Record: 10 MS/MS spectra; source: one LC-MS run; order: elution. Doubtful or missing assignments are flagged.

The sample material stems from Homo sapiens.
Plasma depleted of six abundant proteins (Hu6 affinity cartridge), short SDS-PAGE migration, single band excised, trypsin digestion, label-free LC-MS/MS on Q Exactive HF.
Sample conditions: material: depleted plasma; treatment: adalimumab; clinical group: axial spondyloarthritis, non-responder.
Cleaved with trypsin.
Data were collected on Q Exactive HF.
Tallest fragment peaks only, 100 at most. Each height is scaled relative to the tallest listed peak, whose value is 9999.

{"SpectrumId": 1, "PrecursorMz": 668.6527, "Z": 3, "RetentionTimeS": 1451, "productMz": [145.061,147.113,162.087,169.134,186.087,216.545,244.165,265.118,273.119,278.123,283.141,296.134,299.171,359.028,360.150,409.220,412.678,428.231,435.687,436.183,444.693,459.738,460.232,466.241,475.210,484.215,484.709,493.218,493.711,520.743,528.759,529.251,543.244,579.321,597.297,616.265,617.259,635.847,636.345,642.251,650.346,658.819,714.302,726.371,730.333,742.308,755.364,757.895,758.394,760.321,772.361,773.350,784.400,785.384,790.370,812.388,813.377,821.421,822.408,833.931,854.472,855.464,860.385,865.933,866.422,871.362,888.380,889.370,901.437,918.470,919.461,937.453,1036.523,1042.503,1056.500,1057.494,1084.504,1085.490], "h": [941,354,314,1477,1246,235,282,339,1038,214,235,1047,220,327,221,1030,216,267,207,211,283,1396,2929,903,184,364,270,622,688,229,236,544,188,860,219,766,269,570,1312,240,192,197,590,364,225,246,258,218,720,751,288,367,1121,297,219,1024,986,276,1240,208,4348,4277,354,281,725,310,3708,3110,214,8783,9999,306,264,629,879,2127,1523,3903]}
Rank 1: SGQSEDRQ(deam)PVPGQQM(ox)TLK picked at isotope +1
Probability: 0.80
Alternatives: SGQSEDRQPVPGQ(deam)QM(ox)TLK picked at isotope +1 [0.10]
Observed mass: 2002.936 Da (M+1 peak)
Peak labels (top candidate):
147.11 y(1)
636.35 y(5)
821.42 y(7)
918.47 y(8)
459.74 y(8)++
757.90 y(13)++
822.41 y(14)++
865.93 y(15)++
145.06 b(2)
273.12 b(3)
360.15 b(4)
760.32 b(7)
889.37 b(8)
493.71 b(9)++
1085.49 b(10)
543.24 b(10)++
854.47 y(8)-CH4SO
901.44 y(8)-NH3
742.31 b(7)-H2O
871.36 b(8)-H2O
436.18 b(8)-H2O++
484.71 b(9)-H2O++
1057.49 a(10)
283.14 internal PGQ
758.39 y(13)++ 13C

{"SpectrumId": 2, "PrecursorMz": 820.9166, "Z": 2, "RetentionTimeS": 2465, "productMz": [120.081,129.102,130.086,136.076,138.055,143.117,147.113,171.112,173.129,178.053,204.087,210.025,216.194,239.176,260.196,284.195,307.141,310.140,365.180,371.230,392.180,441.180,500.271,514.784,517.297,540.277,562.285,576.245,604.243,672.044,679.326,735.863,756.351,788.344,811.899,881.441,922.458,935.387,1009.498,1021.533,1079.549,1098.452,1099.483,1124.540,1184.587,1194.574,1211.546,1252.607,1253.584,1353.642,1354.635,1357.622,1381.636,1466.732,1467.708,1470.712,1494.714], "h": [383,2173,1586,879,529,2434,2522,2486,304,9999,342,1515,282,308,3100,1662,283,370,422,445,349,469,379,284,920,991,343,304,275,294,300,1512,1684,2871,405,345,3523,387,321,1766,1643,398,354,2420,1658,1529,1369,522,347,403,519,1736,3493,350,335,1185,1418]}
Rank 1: AVLYN(deam)YRQN(deam)QELK
Probability: 0.90
Alternatives: AVLYN(deam)YRQ(deam)NQELK [0.05]
Chemical formula: C73H113N19O24
Precursor mass error: -1.2 ppm
Matched intensity: 55%
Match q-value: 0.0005
Observed mass: 1639.819 Da
Order not fixed by the main ion series: A1-V2, Y6-R7
Peak labels (top candidate):
147.11 y(1)
260.20 y(2)
517.30 y(4)
1079.55 y(8)
540.28 y(8)++
1194.57 y(9)
1357.62 y(10)
679.33 y(10)++
1470.71 y(11)
735.86 y(11)++
171.11 b(2)
284.20 b(3)
562.29 b(5)
881.44 b(7)
1009.50 b(8)
1124.54 b(9)
1252.61 b(10)
1381.64 b(11)
1494.71 b(12)
129.10 y(1)-H2O
130.09 y(1)-NH3
371.23 y(3)-H2O
500.27 y(4)-NH3
143.12 a(2)
1353.64 a(11)
1466.73 a(12)
811.90 precursor-H2O++
392.18 internal LYN(deam)
136.08 imm Y
1354.64 a(11) 13C

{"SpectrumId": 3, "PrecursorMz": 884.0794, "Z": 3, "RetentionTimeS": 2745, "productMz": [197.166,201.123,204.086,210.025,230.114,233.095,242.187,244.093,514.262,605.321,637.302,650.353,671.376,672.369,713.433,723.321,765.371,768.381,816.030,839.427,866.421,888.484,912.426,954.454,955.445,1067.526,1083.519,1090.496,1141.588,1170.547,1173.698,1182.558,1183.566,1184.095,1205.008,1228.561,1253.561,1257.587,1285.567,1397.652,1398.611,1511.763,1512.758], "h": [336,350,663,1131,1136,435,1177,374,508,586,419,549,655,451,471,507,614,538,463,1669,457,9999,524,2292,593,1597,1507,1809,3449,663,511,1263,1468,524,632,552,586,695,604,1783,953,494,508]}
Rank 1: LKTQ(deam)FNNNEYSQDLDAYNTKDK
Probability: 0.30
Alternatives: LKTQFN(deam)NNEYSQDLDAYNTKDK [0.20]; LKTQFNN(deam)NEYSQDLDAYNTKDK [0.20]; LKTQFNNN(deam)EYSQDLDAYNTKDK [0.20]
Observed mass: 2649.216 Da
Peak labels (top candidate):
605.32 y(5)
768.38 y(6)
839.43 y(7)
954.45 y(8)
1067.53 y(9)
1182.56 y(10)
1397.65 y(12)
1205.01 y(20)++
242.19 b(2)
1090.50 b(9)
1253.56 b(10)
1183.57 y(10) 13C

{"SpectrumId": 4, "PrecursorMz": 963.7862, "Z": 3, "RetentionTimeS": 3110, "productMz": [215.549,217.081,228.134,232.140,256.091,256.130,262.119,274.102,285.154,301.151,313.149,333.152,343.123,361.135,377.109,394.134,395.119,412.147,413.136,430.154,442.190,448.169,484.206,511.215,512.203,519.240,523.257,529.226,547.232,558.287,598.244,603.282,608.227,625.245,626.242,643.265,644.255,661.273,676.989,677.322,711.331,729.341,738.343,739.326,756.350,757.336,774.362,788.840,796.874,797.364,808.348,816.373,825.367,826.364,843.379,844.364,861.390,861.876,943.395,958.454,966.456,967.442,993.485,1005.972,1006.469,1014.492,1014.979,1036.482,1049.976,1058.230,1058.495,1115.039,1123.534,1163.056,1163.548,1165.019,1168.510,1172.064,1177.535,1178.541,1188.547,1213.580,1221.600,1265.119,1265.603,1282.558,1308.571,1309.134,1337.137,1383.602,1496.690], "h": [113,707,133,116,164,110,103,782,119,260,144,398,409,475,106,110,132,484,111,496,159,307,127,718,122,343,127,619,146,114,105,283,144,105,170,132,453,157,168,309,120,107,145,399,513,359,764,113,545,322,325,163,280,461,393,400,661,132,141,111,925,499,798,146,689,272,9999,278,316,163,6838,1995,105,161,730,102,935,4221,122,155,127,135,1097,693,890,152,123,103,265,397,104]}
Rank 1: SEGSSVNLSPPLEQC(cam)VPDRGQQ(deam)YQGR
Probability: 0.45
Alternatives: SEGSSVNLSPPLEQC(cam)VPDRGQ(deam)QYQGR [0.45]; SEGSSVNLSPPLEQC(cam)VPDRGQQYQ(deam)GR [0.05]
Observed mass: 2888.337 Da
Peak labels (top candidate):
232.14 y(2)
523.26 y(4)
993.49 y(8)
603.28 y(10)++
796.87 y(13)++
966.46 y(16)++
1014.98 y(17)++
1058.50 y(18)++
1115.04 y(19)++
1172.06 y(20)++
1221.60 y(21)++
1265.12 y(22)++
1337.14 y(24)++
217.08 b(2)
274.10 b(3)
361.14 b(4)
448.17 b(5)
547.23 b(6)
661.27 b(7)
774.36 b(8)
861.39 b(9)
958.45 b(10)
1265.60 b(23)++
1188.55 y(10)-NH3
1005.97 y(17)-H2O++
1006.47 y(17)-NH3++
1049.98 y(18)-NH3++
1163.06 y(20)-H2O++
1163.55 y(20)-NH3++
256.09 b(3)-H2O
343.12 b(4)-H2O
430.15 b(5)-H2O
529.23 b(6)-H2O
643.27 b(7)-H2O
644.26 b(7)-NH3
756.35 b(8)-H2O
757.34 b(8)-NH3
843.38 b(9)-H2O
844.36 b(9)-NH3
519.24 a(6)
228.13 internal NL
301.15 internal SVN

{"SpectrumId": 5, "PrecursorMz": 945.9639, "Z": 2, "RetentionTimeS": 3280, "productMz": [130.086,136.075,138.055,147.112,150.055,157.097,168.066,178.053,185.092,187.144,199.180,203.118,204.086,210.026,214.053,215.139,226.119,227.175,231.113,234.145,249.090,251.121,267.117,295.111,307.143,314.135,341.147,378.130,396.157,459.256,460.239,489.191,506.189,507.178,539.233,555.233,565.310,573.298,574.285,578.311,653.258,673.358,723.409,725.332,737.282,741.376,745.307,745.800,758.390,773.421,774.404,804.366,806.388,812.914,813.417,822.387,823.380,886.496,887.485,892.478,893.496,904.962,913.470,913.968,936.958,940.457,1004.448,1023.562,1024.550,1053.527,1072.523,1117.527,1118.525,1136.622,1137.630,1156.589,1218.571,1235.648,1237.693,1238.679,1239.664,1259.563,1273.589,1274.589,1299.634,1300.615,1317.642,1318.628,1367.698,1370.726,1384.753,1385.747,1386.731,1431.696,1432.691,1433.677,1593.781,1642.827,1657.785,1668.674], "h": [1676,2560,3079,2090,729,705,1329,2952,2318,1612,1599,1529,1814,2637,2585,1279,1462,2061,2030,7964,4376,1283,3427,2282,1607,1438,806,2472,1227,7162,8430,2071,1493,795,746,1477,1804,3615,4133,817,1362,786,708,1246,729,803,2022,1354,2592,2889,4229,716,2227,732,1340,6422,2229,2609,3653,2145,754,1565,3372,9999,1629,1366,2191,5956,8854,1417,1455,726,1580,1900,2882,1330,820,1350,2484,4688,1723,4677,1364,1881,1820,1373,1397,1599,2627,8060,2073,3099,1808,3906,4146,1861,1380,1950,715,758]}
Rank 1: TM(ox)EQFTIHLTVNPQ(deam)SK
Probability: 0.80
Alternatives: TM(ox)EQFTIHLTVN(deam)PQSK [0.15]
Observed mass: 1889.913 Da
Peak labels (top candidate):
147.11 y(1)
234.15 y(2)
460.24 y(4)
574.29 y(5)
673.36 y(6)
774.40 y(7)
887.49 y(8)
1024.55 y(9)
1137.63 y(10)
1238.68 y(11)
1385.75 y(12)
1642.83 y(14)
249.09 b(2)
378.13 b(3)
506.19 b(4)
653.26 b(5)
1004.45 b(8)
1117.53 b(9)
1218.57 b(10)
1317.64 b(11)
1431.70 b(12)
1657.79 b(14)
130.09 y(1)-NH3
812.91 y(14)-H2O++
813.42 y(14)-NH3++
185.09 b(2)-CH4SO
314.14 b(3)-CH4SO
737.28 b(6)-NH3
940.46 b(8)-CH4SO
1299.63 b(11)-H2O
1300.62 b(11)-NH3
1367.70 b(12)-CH4SO
1593.78 b(14)-CH4SO
913.97 precursor-CH4SO++
936.96 precursor-H2O++
341.15 internal NPQ(deam)
1432.69 b(12) 13C

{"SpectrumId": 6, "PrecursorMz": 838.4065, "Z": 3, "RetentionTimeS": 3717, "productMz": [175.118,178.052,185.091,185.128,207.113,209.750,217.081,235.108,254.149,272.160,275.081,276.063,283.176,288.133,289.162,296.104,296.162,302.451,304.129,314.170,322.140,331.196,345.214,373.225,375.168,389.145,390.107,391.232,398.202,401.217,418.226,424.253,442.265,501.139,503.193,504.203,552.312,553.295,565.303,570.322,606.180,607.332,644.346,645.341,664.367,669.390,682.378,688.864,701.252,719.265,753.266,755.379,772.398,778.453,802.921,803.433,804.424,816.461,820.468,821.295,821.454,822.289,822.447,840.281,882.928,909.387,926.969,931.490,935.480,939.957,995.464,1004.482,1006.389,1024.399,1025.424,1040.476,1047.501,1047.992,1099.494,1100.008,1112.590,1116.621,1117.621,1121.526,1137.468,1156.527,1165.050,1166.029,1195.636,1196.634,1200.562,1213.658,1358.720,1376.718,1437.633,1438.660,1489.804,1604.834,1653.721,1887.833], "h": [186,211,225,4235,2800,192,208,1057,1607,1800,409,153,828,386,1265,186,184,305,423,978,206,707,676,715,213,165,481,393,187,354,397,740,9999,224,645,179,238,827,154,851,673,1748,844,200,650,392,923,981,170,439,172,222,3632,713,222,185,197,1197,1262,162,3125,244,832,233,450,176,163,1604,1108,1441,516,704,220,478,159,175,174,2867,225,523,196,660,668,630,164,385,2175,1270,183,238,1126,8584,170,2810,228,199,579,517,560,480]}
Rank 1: IASFSQ(deam)NC(cam)DIYPGKDFVQPPTK
Probability: 0.95
Chemical formula: C113H169N27O36S
Precursor mass error: +1.3 ppm
Matched intensity: 67%
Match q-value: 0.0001
Observed mass: 2512.198 Da
Order not fixed by the main ion series: P12-K14, P20-K22
Peak labels:
345.21 y(3)
442.27 y(4)
570.32 y(5)
669.39 y(6)
816.46 y(7)
931.49 y(8)
1213.66 y(11)
607.33 y(11)++
1376.72 y(12)
688.86 y(12)++
1489.80 y(13)
1604.83 y(14)
802.92 y(14)++
882.93 y(15)++
939.96 y(16)++
1004.48 y(17)++
1047.99 y(18)++
1121.53 y(19)++
1165.05 y(20)++
1200.56 y(21)++
185.13 b(2)
272.16 b(3)
909.39 b(8)
1024.40 b(9)
424.25 y(4)-H2O
552.31 y(5)-H2O
553.30 y(5)-NH3
1195.64 y(11)-H2O
1196.63 y(11)-NH3
1358.72 y(12)-H2O
995.46 y(17)-H2O++
1156.53 y(20)-NH3++
254.15 b(3)-H2O
401.22 b(4)-H2O
1006.39 b(9)-H2O
207.11 internal SF-CO
217.08 internal SQ(deam)
235.11 internal SF
275.08 internal NC(cam)
276.06 internal C(cam)D
283.18 internal PGK
296.16 internal PPT
304.13 internal SFS-H2O
322.14 internal SFS
390.11 internal NC(cam)D
398.20 internal PGKD
503.19 internal NC(cam)DI

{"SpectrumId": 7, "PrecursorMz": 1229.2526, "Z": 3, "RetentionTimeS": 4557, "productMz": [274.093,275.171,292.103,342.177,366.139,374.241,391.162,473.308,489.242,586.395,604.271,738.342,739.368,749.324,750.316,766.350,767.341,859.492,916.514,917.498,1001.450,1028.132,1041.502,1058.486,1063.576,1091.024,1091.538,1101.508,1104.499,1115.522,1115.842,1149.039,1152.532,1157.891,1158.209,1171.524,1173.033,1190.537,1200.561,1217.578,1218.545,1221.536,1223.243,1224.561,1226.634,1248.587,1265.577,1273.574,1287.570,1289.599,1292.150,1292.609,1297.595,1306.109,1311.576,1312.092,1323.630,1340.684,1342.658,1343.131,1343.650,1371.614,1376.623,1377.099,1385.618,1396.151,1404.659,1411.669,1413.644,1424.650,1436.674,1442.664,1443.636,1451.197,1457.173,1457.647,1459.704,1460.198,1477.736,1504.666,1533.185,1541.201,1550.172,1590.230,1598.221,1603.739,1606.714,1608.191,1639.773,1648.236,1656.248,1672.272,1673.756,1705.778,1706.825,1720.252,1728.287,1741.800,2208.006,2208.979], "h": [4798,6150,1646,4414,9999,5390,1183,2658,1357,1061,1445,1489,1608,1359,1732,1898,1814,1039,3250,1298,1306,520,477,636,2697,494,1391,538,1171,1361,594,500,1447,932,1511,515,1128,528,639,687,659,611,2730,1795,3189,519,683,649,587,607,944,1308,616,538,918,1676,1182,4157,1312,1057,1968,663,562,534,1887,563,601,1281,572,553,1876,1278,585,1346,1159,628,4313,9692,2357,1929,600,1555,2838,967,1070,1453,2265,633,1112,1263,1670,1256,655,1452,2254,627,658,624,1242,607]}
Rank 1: NVQFN(deam)YPHTSVTDVTQNNFHNYFGGSEIVVAGK picked at isotope +1
Probability: 0.90
Chemical formula: C165H238N44O53
Matched intensity: 59%
Observed mass: 3684.736 Da (M+1 peak)
Order not fixed by the main ion series: N1-Q3, P7-H8, V11-D13, T15-F19, G25-E27, A31-K33
Peak labels:
275.17 y(3)
374.24 y(4)
473.31 y(5)
586.40 y(6)
859.49 y(9)
916.51 y(10)
1063.58 y(11)
1226.63 y(12)
1340.68 y(13)
1477.74 y(14)
739.37 y(14)++
1041.50 y(19)++
1091.02 y(20)++
1248.59 y(23)++
1292.15 y(24)++
1342.66 y(25)++
1459.70 y(27)++
1672.27 y(30)++
342.18 b(3)
489.24 b(4)
604.27 b(5)
767.34 b(6)
1001.45 b(8)
1504.67 b(13)
1603.74 b(14)
2208.01 b(19)
1104.50 b(19)++
1173.03 b(20)++
1311.58 b(22)++
1413.64 b(24)++
1550.17 b(27)++
1606.71 b(28)++
1656.25 b(29)++
1705.78 b(30)++
1451.20 y(27)-NH3++
1590.23 y(29)-NH3++
749.32 b(6)-H2O
750.32 b(6)-NH3
1171.52 b(10)-H2O
1371.61 b(12)-H2O
1221.54 b(21)-NH3++
1376.62 b(23)-NH3++
1541.20 b(27)-H2O++
1598.22 b(28)-NH3++
1223.24 precursor-NH3+++
391.16 internal QFN(deam)
1460.20 y(27)++ 13C

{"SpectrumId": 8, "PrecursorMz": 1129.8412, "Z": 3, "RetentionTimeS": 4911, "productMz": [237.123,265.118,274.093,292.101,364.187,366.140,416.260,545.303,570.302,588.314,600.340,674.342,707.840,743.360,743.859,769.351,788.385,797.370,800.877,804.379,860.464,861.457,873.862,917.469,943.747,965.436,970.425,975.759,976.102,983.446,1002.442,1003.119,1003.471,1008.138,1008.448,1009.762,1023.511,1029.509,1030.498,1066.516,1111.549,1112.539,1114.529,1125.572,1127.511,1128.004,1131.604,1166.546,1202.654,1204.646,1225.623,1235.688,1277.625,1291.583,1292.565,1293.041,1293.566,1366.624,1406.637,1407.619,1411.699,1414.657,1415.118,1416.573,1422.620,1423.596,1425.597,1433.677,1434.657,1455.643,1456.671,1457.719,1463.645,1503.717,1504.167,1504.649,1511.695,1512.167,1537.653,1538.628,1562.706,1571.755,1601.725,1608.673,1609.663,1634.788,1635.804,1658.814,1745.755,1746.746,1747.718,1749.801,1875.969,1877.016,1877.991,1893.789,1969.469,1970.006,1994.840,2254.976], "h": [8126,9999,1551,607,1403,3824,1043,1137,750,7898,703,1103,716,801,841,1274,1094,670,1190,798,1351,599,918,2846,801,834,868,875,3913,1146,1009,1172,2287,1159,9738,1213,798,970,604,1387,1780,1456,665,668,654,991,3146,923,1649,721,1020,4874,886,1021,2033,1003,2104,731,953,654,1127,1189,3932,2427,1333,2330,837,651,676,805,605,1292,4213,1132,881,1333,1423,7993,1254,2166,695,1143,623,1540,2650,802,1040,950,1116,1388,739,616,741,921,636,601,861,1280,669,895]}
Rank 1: TYVPPPFSQDLFTFHADMC(cam)Q(deam)SQNEELQR picked at isotope +1
Probability: 0.90
Chemical formula: C149H216N38O49S2
Matched intensity: 43%
Observed mass: 3386.502 Da (M+1 peak)
Order not fixed by the main ion series: T1-Y2, P6-F7, S8-F12, S21-Q22, L26-R28
Peak labels:
416.26 y(3)
545.30 y(4)
674.34 y(5)
788.39 y(6)
1003.47 y(8)
1292.57 y(10)
1423.60 y(11)
1538.63 y(12)
1609.66 y(13)
1746.75 y(14)
873.86 y(14)++
1893.79 y(15)
1994.84 y(16)
1293.04 y(21)++
1415.12 y(23)++
1463.65 y(24)++
1512.17 y(25)++
1008.45 y(25)+++
265.12 b(2)
364.19 b(3)
2254.98 b(19)
1128.00 b(19)++
1114.53 b(10)-H2O
237.12 a(2)
1293.57 y(10) 13C

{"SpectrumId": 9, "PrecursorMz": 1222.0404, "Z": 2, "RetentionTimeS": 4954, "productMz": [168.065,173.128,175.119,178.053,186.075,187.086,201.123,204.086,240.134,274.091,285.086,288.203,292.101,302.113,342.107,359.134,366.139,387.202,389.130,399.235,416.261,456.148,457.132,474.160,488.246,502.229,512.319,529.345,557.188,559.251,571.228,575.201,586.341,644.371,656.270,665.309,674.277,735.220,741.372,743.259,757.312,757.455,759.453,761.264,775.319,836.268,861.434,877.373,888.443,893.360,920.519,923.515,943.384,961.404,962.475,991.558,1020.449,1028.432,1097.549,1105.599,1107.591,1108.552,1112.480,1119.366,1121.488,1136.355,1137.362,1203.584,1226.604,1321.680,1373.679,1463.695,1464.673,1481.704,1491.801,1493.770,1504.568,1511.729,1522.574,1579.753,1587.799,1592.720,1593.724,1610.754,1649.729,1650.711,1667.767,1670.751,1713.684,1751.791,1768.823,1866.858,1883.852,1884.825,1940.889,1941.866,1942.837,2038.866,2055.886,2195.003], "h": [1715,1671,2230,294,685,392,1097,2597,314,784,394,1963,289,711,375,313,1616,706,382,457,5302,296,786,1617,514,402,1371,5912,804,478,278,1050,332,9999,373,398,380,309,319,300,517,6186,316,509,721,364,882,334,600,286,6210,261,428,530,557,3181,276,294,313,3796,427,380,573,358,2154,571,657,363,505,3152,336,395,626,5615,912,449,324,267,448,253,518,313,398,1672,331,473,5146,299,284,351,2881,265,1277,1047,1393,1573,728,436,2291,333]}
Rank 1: SLWN(deam)GDTGEC(cam)TDNAYIDIQLR picked at isotope +1
Probability: 0.90
Chemical formula: C103H156N28O39S
Matched intensity: 72%
Observed mass: 2442.066 Da (M+1 peak)
Order not fixed by the main ion series: S1-L2, T11-D12
Peak labels:
175.12 y(1)
288.20 y(2)
416.26 y(3)
529.35 y(4)
644.37 y(5)
757.46 y(6)
920.52 y(7)
991.56 y(8)
1105.60 y(9)
1321.68 y(11)
1481.70 y(12)
1610.75 y(13)
1667.77 y(14)
1768.82 y(15)
1883.85 y(16)
2055.89 y(18)
1121.49 y(19)++
201.12 b(2)
387.20 b(3)
502.23 b(4)
559.25 b(5)
674.28 b(6)
775.32 b(7)
1522.57 b(14)
399.24 y(3)-NH3
512.32 y(4)-NH3
1463.70 y(12)-H2O
1464.67 y(12)-NH3
1593.72 y(13)-NH3
1751.79 y(15)-NH3
2038.87 y(18)-NH3
1112.48 y(19)-H2O++
656.27 b(6)-H2O
757.31 b(7)-H2O
943.38 b(9)-H2O
1504.57 b(14)-H2O
173.13 a(2)
302.11 internal WN(deam)
359.13 internal WN(deam)G
389.13 internal N(deam)GDT
474.16 internal WN(deam)GD

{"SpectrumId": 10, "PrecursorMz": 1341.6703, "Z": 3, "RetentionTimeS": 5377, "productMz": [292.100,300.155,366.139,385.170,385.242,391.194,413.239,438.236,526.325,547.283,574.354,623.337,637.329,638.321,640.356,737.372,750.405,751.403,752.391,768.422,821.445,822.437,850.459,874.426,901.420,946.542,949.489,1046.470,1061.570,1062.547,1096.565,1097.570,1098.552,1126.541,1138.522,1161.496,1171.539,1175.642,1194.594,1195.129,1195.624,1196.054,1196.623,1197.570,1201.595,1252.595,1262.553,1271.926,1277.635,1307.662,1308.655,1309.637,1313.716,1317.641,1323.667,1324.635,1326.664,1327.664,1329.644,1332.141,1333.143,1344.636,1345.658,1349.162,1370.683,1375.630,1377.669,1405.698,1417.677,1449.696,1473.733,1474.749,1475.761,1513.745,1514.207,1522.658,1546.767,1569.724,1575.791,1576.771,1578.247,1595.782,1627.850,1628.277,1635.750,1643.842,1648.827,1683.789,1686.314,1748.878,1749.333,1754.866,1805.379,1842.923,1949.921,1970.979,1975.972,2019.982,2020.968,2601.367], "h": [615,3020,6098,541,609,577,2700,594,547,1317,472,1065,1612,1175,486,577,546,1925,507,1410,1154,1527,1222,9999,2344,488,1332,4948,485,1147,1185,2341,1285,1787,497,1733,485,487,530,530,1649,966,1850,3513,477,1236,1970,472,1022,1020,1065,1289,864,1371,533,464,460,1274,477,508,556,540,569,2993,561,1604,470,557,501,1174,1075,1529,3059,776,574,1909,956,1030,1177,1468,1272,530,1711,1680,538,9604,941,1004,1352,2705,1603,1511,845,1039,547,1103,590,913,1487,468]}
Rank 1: GIEILNQVQ(deam)ESLPELSNHASILIM(ox)LTDGDPTEGVTDR picked at isotope +1
Probability: 0.85
Chemical formula: C171H281N45O64S
Matched intensity: 36%
Observed mass: 4021.989 Da (M+1 peak)
Order not fixed by the main ion series: G1-E3, E10-S11, P13-H18, A19-L22, G28-D29, P30-E32, G33-V34, T35-R37
Peak labels:
391.19 y(3)
547.28 y(5)
874.43 y(8)
1046.47 y(10)
1161.50 y(11)
1262.55 y(12)
1375.63 y(13)
1522.66 y(14)
1635.75 y(15)
2019.98 y(19)
1349.16 y(25)++
1405.70 y(26)++
1513.75 y(28)++
1578.25 y(29)++
1805.38 y(33)++
300.16 b(3)
413.24 b(4)
526.33 b(5)
640.36 b(6)
768.42 b(7)
1569.72 y(29)-NH3++
623.34 b(6)-NH3
750.41 b(7)-H2O
751.40 b(7)-NH3
850.46 b(8)-NH3
1194.59 b(11)-H2O
1307.66 b(12)-H2O
1308.66 b(12)-NH3
385.24 a(4)
385.17 internal PTEG